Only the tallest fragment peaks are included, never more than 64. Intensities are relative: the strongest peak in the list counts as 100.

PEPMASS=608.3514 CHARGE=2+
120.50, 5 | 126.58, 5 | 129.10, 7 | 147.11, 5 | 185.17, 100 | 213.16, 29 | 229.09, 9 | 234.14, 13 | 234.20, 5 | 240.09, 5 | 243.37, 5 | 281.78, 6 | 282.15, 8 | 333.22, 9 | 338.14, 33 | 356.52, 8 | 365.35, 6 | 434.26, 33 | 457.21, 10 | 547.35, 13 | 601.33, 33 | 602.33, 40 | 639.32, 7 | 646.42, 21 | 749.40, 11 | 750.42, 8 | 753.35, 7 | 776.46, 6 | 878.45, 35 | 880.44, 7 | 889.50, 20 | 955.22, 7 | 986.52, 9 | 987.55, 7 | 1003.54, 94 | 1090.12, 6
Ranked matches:
- VINNEVITVSK 0.99
Modified residues: none
Molecular formula: C53H94N14O18
Bond coverage: 8 of 10
Observed mass: 1214.688 Da
Stretches of unproven order: V1-I2, N4-E5
Assignments: y1-H2O (129.10), y1 (147.11), a2 (185.17), b2 (213.16), int. NN (229.09), y2 (234.14), y3 (333.22), y4 (434.26), int. NNEV (457.21), y5 (547.35), y6 (646.42), y8 (889.50), y9-NH3 (986.52), y9 (1003.54)

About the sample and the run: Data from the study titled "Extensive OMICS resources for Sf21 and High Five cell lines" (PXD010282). Species listed for the study: Spodoptera frugiperda and Trichoplusia ni. Experimental condition: strain: High Five; material: cells; extract: tryptic peptides, high pH reversed-phase prefractionated; method: MaxQuant Andromeda peak list, HCD FTMS. Digestion was done with trypsin. These are deconvoluted peaks, so an ion of higher charge, the precursor included, can appear at its 1+ m/z.